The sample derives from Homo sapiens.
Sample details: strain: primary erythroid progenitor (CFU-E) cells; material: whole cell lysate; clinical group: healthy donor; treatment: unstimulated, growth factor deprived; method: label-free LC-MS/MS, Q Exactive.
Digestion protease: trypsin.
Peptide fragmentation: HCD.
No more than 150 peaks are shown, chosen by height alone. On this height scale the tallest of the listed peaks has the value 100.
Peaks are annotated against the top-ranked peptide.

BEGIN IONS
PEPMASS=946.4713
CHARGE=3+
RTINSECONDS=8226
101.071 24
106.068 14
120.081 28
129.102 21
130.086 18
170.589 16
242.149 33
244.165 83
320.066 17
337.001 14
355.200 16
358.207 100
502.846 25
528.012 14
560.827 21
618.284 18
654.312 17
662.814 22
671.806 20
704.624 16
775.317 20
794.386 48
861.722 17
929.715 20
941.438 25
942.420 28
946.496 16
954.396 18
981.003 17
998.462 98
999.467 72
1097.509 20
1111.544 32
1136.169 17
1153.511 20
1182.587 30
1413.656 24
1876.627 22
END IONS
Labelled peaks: 101.071 -> imm Q; 120.081 -> imm F; 129.102 -> y1-H2O; 130.086 -> y1-NH3; 242.149 -> internal LQ; 244.165 -> y2; 358.207 -> y3; 654.312 -> b6; 662.814 -> b13-H2O++; 671.806 -> b13++; 794.386 -> y6; 941.438 -> y7; 998.462 -> y8; 999.467 -> y8 M+1; 1097.509 -> b10; 1111.544 -> y9; 1182.587 -> y10; 1413.656 -> b14
Interpretation: THISSQNSELSSAALQALGFC[+57.0215]LYNPK at M+1
Probability correct: 90%
Modifications: carbamidomethylation on C21; Elemental formula: C123H194N34O41S; Calculated monoisotopic mass: 2835.3861 Da; Intensity explained: 66%; Cleavages seen: 11 of 25; Source protein: Telomere-associated protein RIF1 (RIF1, Q5UIP0); Location: 62-87; Organism: Homo sapiens